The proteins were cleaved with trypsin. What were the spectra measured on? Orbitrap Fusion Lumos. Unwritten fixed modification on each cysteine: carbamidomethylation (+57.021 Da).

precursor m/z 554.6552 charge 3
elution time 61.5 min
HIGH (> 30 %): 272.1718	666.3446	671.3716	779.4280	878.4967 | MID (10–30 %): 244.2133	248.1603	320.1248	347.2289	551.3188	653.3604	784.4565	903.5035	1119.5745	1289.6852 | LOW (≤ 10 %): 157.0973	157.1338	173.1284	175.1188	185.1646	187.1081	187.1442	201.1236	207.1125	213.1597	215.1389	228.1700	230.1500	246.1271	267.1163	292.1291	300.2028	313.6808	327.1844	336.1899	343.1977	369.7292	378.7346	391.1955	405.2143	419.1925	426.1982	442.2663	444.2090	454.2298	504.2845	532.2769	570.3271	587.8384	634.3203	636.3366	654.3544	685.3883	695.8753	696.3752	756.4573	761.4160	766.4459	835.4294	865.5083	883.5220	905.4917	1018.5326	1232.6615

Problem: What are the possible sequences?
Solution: VKDVQTIVLN(+0.98)GFVTK 0.99

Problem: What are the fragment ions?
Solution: 173.1284 [VT-CO internal]; 185.1646 [IV-CO internal]; 187.1442 [TI-CO internal]; 201.1236 [VT internal]; 213.1597 [IV internal]; 215.1389 [TI internal]; 228.1700 [b2]; 230.1500 [y2-H2O]; 248.1603 [y2]; 320.1248 [N(+0.98)GF internal]; 327.1844 [b6-H2O^2]; 336.1899 [b6^2]; 343.1977 [b3]; 347.2289 [y3]; 405.2143 [GFVT internal]; 419.1925 [N(+0.98)GFV internal]; 442.2663 [b4]; 444.2090 [DVQT internal]; 551.3188 [y5]; 570.3271 [b5]; 653.3604 [b6-H2O]; 666.3446 [y6]; 671.3716 [b6]; 756.4573 [a7]; 761.4160 [y7-H2O]; 766.4459 [b7-H2O]; 779.4280 [y7]; 784.4565 [b7]; 865.5083 [b8-H2O]; 878.4967 [y8]; 883.5220 [b8]